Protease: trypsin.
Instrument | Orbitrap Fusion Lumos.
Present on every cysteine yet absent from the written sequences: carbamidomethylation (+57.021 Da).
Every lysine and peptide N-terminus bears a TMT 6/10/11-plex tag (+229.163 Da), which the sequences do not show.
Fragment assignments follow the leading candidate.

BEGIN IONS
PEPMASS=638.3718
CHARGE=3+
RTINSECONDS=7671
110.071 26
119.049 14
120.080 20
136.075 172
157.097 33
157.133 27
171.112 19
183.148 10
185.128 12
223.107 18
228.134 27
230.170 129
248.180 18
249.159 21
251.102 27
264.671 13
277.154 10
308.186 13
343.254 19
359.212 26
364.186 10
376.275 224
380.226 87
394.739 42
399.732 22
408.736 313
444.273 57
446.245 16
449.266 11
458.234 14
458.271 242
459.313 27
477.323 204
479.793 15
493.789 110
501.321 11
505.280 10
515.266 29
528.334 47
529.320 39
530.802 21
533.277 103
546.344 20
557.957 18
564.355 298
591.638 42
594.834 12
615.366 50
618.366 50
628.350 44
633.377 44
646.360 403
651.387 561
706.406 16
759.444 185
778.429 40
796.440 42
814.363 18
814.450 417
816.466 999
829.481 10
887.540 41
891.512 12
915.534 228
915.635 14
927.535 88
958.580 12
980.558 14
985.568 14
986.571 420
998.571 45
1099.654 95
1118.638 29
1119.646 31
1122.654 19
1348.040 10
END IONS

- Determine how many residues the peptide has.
  It contains 14 residues.

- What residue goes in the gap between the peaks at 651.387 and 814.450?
  The residue mass of tyrosine (Y) is 163.063, which matches the gap of 163.063.

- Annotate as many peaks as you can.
  136.075 -> Y immonium | 157.097 -> GV internal | 157.133 -> AL-CO internal | 171.112 -> IG internal | 185.128 -> AL internal | 223.107 -> YS-CO internal | 228.134 -> GVA internal | 230.170 -> tag ion | 249.159 -> LY-CO internal | 251.102 -> YS internal | 277.154 -> LY internal | 359.212 -> b1 | 364.186 -> LYS internal | 376.275 -> y1 | 446.245 -> b2 | 459.313 -> y2-H2O | 477.323 -> y2 | 505.280 -> a3 | 515.266 -> b3-H2O | 533.277 -> b3 | 546.344 -> y3-H2O | 564.355 -> y3 | 618.366 -> a4 | 628.350 -> b4-H2O | 633.377 -> y4-H2O | 646.360 -> b4 | 651.387 -> y4 | 759.444 -> b5 | 796.440 -> y5-H2O | 814.450 -> y5 | 816.466 -> b6 | 887.540 -> a7 | 915.534 -> b7 | 927.535 -> y6 | 958.580 -> a8 | 980.558 -> y7-H2O | 986.571 -> b8 | 998.571 -> y7 | 1099.654 -> b9

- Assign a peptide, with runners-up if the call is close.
  ESSIIGVALYSSTK
ID confidence: 99%

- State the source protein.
  Enoyl reductase (ER) domain-containing protein (CRYZ, A0ABI7XTE9), residues 284 to 297.

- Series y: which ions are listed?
  y1, y2, y3, y4, y5, y6 and y7.